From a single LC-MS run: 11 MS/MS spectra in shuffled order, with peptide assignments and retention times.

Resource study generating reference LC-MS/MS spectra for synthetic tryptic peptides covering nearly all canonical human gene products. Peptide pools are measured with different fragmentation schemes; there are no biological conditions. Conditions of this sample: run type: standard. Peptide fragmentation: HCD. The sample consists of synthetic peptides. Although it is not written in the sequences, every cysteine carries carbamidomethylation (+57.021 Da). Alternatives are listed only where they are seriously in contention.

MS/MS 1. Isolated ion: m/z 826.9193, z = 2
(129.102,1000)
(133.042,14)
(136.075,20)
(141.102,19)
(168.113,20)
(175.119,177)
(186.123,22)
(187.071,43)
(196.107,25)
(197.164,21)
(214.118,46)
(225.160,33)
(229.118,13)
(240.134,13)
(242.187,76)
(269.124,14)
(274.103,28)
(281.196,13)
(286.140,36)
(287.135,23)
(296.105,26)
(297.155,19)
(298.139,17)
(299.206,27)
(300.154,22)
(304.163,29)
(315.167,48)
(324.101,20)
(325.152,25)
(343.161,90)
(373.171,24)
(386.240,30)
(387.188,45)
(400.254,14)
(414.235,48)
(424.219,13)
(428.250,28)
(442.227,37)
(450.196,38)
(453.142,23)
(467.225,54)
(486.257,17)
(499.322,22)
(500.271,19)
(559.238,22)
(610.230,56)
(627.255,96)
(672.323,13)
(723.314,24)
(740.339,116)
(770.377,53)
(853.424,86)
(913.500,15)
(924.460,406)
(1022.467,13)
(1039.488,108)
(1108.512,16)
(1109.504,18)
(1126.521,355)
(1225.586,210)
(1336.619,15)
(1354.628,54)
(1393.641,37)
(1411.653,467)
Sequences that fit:
* LKGEVSDALLCYER - 99%
Identified fragments:
imm C(cam)	133.04
imm Y	136.08
y1	175.12
int(KG)	186.12
int(GE)	187.07
b2-NH3	225.16
int(EV)	229.12
b2	242.19
int(SDA)	274.10
b3-H2O	281.20
int(GEV)	286.14
y2-NH3	287.14
int(CY-CO)	296.11
int(KGE-H2O)	297.16
b3	299.21
int(DAL)	300.15
y2	304.16
int(KGE)	315.17
int(CY)	324.10
int(GEVS)	373.17
int(SDAL)	387.19
a4	400.25
int(KGEV)	414.24
b4	428.25
y3-NH3	450.20
int(CYE)	453.14
y3	467.23
y4-NH3	610.23
y4	627.26
y5-NH3	723.31
y5	740.34
y13++	770.38
y6	853.42
b9	913.50
y7	924.46
y8-NH3	1022.47
y8	1039.49
y9-H2O	1108.51
y9	1126.52
y10	1225.59
y11-H2O	1336.62
y11	1354.63
y12-H2O	1393.64
y12	1411.65
Retention time: 34.7 min

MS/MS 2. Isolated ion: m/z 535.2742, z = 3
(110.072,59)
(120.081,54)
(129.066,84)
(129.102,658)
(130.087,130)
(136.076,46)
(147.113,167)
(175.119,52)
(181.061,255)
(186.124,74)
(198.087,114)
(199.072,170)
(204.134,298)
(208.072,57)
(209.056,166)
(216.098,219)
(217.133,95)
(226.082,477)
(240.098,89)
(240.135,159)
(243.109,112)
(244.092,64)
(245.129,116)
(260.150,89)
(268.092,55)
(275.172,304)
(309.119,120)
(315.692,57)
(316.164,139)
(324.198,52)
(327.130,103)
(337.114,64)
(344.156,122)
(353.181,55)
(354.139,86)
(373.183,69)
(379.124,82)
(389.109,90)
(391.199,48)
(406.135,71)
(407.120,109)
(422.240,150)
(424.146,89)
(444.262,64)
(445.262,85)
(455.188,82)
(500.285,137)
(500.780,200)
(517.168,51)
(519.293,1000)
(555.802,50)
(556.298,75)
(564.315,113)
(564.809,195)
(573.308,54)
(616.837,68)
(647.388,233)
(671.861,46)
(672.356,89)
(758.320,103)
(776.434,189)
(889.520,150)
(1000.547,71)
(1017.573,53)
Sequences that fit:
* ENQSQQLEKPFAGK - 99%
Identified fragments:
imm F	120.08
int(AG)	129.07
y1-H2O	129.10
y1-NH3	130.09
y1	147.11
y2-H2O	186.12
y2	204.13
a2	216.10
int(PF-CO)	217.13
b2-H2O	226.08
int(NQ)	243.11
b2	244.09
int(PF)	245.13
y5++	260.15
y3	275.17
int(PFA)	316.16
y6++	324.20
a3	344.16
b3-H2O	354.14
y4	422.24
int(KPFA)	444.26
y8++	445.26
y9-H2O++	500.29
y9-NH3++	500.78
y5	519.29
y10-H2O++	564.32
y10-NH3++	564.81
y11++	616.84
y6	647.39
y12-H2O++	671.86
y12-NH3++	672.36
y7	776.43
y8	889.52
y9-NH3	1000.55
y9	1017.57
Retention time: 23.5 min

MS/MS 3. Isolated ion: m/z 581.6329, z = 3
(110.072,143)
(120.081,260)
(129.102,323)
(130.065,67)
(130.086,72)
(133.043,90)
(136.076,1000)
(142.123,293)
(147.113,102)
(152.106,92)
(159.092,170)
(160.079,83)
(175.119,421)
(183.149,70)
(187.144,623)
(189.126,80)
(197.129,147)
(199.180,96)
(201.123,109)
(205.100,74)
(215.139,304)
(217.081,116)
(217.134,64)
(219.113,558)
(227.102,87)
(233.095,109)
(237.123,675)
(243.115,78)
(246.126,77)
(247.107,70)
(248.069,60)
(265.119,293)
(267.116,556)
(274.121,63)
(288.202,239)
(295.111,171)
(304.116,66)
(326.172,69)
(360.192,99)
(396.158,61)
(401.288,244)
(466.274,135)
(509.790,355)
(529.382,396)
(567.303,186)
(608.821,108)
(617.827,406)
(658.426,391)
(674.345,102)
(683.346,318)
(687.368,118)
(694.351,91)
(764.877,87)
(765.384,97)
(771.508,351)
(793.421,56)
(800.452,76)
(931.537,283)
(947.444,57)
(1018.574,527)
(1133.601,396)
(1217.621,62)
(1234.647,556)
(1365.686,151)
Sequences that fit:
* ITYMTDSCLEKLLR - 99%
Identified fragments:
imm C(cam)	133.04
imm Y	136.08
y1	175.12
a2	187.14
b2-H2O	197.13
int(MT-CO)	205.10
b2	215.14
int(TD)	217.08
int(MT)	233.10
int(TY-CO)	237.12
int(CL-CO)	246.13
int(TY-H2O)	247.11
int(SC)	248.07
int(TY)	265.12
int(YM-CO)	267.12
int(CL)	274.12
y2	288.20
int(YM)	295.11
int(TDS)	304.12
b3-H2O	360.19
int(TYM)	396.16
y3	401.29
y7++	466.27
y8++	509.79
y4	529.38
y9++	567.30
y10-H2O++	608.82
y10++	617.83
y5	658.43
y11-H2O++	674.35
y11++	683.35
y12++	764.88
y12++ isotope	765.38
y6	771.51
y7	931.54
y8	1018.57
y9	1133.60
y10-NH3	1217.62
y10	1234.65
y11	1365.69
Retention time: 46.5 min

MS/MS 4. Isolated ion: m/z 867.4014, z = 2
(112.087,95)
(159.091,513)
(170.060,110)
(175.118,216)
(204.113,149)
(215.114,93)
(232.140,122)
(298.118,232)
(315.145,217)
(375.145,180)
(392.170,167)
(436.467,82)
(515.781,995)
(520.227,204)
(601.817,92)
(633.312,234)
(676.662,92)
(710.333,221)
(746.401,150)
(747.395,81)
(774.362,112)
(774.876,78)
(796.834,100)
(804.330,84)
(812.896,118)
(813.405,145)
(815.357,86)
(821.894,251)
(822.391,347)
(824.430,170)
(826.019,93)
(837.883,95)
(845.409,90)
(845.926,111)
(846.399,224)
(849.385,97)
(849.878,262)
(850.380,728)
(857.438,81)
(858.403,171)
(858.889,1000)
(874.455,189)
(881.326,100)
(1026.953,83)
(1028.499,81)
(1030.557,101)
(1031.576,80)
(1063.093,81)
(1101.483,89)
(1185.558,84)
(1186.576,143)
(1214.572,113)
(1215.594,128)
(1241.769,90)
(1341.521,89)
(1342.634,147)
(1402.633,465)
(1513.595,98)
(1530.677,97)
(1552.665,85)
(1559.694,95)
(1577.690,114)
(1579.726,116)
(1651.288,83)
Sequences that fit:
* WQGCGDRQLLQCGR - 99%
Identified fragments:
imm R-NH3	112.09
imm W	159.09
y1	175.12
y2-NH3	215.11
y2	232.14
b2-NH3	298.12
b2	315.15
y3-NH3	375.15
y3	392.17
y8++	515.78
y4	520.23
y5	633.31
y12++	710.33
y6	746.40
y13++	774.36
y7-NH3	857.44
prec-H2O++	858.40
prec-NH3++	858.89
y7	874.46
y8	1030.56
b9	1101.48
a10	1186.58
b10	1214.57
b11	1342.63
y12-NH3	1402.63
y13-NH3	1530.68
b13	1559.69
Retention time: 25.9 min

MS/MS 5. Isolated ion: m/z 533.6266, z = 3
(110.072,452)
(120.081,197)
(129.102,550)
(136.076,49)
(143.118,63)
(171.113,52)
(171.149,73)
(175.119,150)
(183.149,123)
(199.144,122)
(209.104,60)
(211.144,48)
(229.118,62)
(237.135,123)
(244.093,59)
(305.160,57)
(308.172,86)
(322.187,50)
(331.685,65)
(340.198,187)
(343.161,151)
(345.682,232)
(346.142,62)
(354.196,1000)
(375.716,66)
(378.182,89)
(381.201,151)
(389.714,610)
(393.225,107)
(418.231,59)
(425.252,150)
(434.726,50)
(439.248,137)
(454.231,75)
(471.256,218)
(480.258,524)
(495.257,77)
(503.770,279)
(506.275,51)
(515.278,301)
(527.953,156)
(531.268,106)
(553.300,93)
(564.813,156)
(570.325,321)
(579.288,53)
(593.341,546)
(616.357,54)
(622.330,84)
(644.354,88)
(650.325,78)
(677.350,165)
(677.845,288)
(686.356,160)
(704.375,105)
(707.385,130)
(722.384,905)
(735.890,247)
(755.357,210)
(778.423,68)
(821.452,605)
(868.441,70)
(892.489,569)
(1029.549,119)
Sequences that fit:
* KVQDVHAVEISAFR - 99%
Identified fragments:
imm H	110.07
imm F	120.08
int(AV-CO)	143.12
int(AV)	171.11
y1	175.12
int(HA)	209.10
b2-NH3	211.14
int(VE)	229.12
int(VH)	237.14
int(QD)	244.09
y2-NH3	305.16
int(VHA)	308.17
y2	322.19
int(VQD)	343.16
b6-NH3++	345.68
b6++	354.20
b7-NH3++	381.20
b7++	389.71
y3	393.23
b8++	439.25
b4-NH3	454.23
b4	471.26
y4	480.26
b9-NH3++	495.26
b9++	503.77
y9-H2O++	506.28
y9++	515.28
prec-NH3+++	527.95
b5-NH3	553.30
y10++	564.81
b5	570.33
y5	593.34
y11++	622.33
y12-H2O++	677.35
y12-NH3++	677.85
y12++	686.36
y6-H2O	704.38
b6	707.39
y6	722.38
y13++	735.89
b7	778.42
y7	821.45
y8	892.49
y9	1029.55
Retention time: 30.8 min

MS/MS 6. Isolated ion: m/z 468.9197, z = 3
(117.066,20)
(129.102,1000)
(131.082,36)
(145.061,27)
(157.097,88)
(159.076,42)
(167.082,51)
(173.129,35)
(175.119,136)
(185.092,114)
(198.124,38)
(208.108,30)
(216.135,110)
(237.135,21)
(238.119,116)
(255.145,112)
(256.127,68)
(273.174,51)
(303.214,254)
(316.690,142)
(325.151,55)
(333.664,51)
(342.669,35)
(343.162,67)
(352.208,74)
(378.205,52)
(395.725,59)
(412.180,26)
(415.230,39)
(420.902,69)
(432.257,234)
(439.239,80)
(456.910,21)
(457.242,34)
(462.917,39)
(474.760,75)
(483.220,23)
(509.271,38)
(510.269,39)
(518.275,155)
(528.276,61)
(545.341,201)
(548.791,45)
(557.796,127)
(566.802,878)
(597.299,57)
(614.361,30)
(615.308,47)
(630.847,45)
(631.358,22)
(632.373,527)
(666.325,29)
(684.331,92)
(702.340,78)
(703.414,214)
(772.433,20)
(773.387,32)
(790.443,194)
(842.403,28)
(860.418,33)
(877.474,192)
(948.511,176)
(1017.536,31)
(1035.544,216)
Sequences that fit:
* GSKPSASSASLEKR - 99%
Identified fragments:
a2	117.07
int(SA-CO)	131.08
b2	145.06
int(PS-CO)	157.10
int(SA)	159.08
int(PS-H2O)	167.08
y1	175.12
int(PS)	185.09
int(SK-H2O)	198.12
int(SK)	216.14
b3-H2O	255.15
b3-NH3	256.13
y4++	273.17
y2	303.21
y5++	316.69
b8-H2O++	342.67
b8-NH3++	343.16
y6++	352.21
y11+++	378.21
y7++	395.73
y3-NH3	415.23
y12+++	420.90
y3	432.26
y8++	439.24
b5	457.24
prec-H2O+++	462.92
y9++	474.76
y10-H2O++	509.27
b6-H2O	510.27
y10++	518.28
b6	528.28
y4	545.34
y11-H2O++	557.80
y11++	566.80
b7-H2O	597.30
y5-H2O	614.36
b7	615.31
y12++	630.85
y5	632.37
b8-H2O	684.33
b8	702.34
y6	703.41
y7-H2O	772.43
y7	790.44
b10-H2O	842.40
b10	860.42
y8	877.47
y9	948.51
y10-H2O	1017.54
y10	1035.54
Retention time: 11.6 min

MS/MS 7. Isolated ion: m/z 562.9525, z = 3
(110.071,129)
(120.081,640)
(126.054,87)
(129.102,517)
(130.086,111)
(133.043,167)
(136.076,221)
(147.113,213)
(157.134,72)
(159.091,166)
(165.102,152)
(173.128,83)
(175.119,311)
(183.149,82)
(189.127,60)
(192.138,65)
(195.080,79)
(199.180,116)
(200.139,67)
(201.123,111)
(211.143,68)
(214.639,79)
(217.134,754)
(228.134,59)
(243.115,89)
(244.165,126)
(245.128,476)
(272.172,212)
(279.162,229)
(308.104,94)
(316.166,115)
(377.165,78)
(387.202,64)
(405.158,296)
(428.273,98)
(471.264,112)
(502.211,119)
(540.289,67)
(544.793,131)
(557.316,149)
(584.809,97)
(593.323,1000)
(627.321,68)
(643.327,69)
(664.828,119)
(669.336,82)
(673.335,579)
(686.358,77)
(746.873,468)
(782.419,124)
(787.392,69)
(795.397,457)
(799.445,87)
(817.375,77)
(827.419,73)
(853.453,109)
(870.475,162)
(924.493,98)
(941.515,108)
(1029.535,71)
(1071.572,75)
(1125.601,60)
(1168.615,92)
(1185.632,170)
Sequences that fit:
* PPFCPFAALEERPR - 99%
Identified fragments:
imm F	120.08
imm C(cam)	133.04
y1	175.12
y3++	214.64
int(PF-CO)	217.13
int(PF)	245.13
y2	272.17
y4++	279.16
int(FC)	308.10
int(PFA)	316.17
int(PFAA)	387.20
int(PFC)	405.16
y3	428.27
y8++	471.26
b4	502.21
y4-NH3	540.29
y9++	544.79
y4	557.32
y10-NH3++	584.81
y10++	593.32
y11-NH3++	664.83
y5-NH3	669.34
y11++	673.34
y5	686.36
y12++	746.87
y6-NH3	782.42
y13++	795.40
y6	799.45
b7	817.38
y7-NH3	853.45
y7	870.48
y8-NH3	924.49
y8	941.52
y9-NH3	1071.57
y10-NH3	1168.62
y10	1185.63
Retention time: 45.0 min

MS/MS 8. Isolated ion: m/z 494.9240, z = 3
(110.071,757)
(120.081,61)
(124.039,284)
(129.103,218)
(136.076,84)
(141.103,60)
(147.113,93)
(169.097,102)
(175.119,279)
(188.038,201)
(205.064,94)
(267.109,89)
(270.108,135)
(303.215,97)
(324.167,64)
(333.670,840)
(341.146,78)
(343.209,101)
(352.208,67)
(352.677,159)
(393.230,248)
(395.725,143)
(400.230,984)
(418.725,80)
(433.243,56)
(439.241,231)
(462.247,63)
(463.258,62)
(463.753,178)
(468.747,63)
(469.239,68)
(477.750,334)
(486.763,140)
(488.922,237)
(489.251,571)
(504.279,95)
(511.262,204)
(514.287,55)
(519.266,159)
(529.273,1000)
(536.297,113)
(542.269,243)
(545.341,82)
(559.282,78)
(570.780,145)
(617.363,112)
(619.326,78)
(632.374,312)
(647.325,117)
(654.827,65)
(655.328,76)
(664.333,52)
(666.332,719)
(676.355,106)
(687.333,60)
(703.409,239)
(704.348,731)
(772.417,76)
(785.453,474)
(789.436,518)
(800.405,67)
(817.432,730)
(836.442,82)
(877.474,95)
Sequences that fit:
* RAFSGQGLHEGPAR - 99%
Identified fragments:
imm H	110.07
imm F	120.08
int(PA-CO)	141.10
int(PA)	169.10
y1	175.12
int(HE)	267.11
b6++	324.17
y6++	333.67
y3	343.21
b7++	352.68
y4	400.23
y8++	418.73
b4	462.25
b9-H2O++	468.75
b9-NH3++	469.24
b9++	477.75
prec-H2O+++	488.92
prec-NH3+++	489.25
y10++	511.26
b5	519.27
y5	529.27
b10++	542.27
b11++	570.78
b6	647.33
b13++	654.83
b13++ isotope	655.33
y6	666.33
a7	676.36
b7	704.35
a8	789.44
b8-NH3	800.41
b8	817.43
y8	836.44
Retention time: 17.4 min

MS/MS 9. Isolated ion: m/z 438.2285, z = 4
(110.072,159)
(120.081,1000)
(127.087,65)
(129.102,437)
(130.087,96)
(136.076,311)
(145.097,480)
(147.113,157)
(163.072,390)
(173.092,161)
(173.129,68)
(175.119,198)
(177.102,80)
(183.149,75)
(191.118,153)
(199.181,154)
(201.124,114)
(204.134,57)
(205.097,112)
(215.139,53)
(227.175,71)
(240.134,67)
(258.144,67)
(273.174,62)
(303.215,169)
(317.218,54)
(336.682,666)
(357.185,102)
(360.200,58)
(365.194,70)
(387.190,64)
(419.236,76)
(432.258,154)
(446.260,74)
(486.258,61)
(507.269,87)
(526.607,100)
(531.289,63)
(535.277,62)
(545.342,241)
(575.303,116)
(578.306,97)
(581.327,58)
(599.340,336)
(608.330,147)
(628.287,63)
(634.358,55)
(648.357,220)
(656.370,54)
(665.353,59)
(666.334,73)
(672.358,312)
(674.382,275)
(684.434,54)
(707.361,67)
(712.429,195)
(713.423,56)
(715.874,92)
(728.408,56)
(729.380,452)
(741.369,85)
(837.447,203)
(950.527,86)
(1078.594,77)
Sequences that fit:
* TAFTNHQIYELEKR - 99%
Identified fragments:
imm H	110.07
imm F	120.08
imm Y	136.08
a2	145.10
b2	173.09
y1	175.12
int(EK-H2O)	240.13
int(EK)	258.14
y4++	273.17
y2	303.22
y8+++	360.20
y3	432.26
y12+++	526.61
y8-NH3++	531.29
y4	545.34
y9++	608.33
y5-H2O	656.37
y10++	665.35
y5	674.38
y11-NH3++	707.36
y11++	715.87
y6	837.45
y7	950.53
y8	1078.59
Retention time: 28.1 min

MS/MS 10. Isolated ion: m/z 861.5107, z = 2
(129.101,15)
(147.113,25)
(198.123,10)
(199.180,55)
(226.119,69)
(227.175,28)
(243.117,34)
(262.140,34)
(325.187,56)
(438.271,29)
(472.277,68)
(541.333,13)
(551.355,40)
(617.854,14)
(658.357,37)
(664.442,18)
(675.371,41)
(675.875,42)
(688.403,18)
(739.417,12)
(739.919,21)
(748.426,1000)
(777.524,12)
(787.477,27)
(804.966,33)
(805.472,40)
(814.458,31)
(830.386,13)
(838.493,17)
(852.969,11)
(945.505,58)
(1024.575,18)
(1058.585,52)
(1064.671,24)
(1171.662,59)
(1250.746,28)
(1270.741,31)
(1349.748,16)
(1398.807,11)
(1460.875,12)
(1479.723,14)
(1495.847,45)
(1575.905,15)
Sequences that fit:
* LLPQVLLMRWPLDK - 99%
Identified fragments:
y1-H2O	129.10
y1	147.11
int(PQ-CO)	198.12
a2	199.18
int(PQ)	226.12
b2	227.18
y2	262.14
int(PQV)	325.19
int(LPQV)	438.27
y4	472.28
b5	551.36
y5	658.36
b6	664.44
y12-H2O++	739.42
y12-NH3++	739.92
y12++	748.43
b7	777.52
y13++	804.97
y13++ isotope	805.47
y6	814.46
y7	945.51
y8	1058.59
b9	1064.67
y9	1171.66
b10	1250.75
y10	1270.74
b12	1460.88
y12	1495.85
b13	1575.91
Retention time: 55.8 min

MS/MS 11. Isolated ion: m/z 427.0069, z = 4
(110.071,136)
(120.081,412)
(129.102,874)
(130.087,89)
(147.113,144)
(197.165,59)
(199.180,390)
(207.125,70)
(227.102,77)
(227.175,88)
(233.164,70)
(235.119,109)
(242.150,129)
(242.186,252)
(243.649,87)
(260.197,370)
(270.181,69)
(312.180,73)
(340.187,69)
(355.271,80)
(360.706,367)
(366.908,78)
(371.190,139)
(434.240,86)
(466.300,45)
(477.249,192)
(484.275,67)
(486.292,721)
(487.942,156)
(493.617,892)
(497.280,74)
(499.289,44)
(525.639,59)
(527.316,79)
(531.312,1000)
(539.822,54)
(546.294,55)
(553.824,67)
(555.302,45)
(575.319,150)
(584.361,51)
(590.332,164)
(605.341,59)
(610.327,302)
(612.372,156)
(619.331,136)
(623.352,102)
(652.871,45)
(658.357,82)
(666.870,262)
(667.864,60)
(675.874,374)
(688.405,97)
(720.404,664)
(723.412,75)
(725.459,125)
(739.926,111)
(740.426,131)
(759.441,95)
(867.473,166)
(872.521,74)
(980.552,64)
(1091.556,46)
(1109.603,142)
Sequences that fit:
* IIKIQELFPHPELK - 99%
Identified fragments:
imm H	110.07
imm F	120.08
y1-H2O	129.10
y1-NH3	130.09
y1	147.11
a2	199.18
int(PH-CO)	207.13
int(PE)	227.10
b2	227.18
int(PH)	235.12
int(IQ)	242.15
y2-H2O	242.19
y4++	243.65
y2	260.20
y5++	312.18
int(PEL)	340.19
b3	355.27
y6++	360.71
int(IQE)	371.19
y7++	434.24
int(HPEL)	477.25
int(IQEL)	484.28
y4	486.29
y12+++	493.62
int(KIQE)	499.29
y13+++	531.31
y9-H2O++	546.29
y9++	555.30
y5-H2O	605.34
y10-H2O++	610.33
y10++	619.33
y5	623.35
y11-H2O++	666.87
y11++	675.87
y6	720.40
b12++	723.41
b6	725.46
y12++	739.93
y12++ isotope	740.43
y7	867.47
y8	980.55
y9	1109.60
Retention time: 44.6 min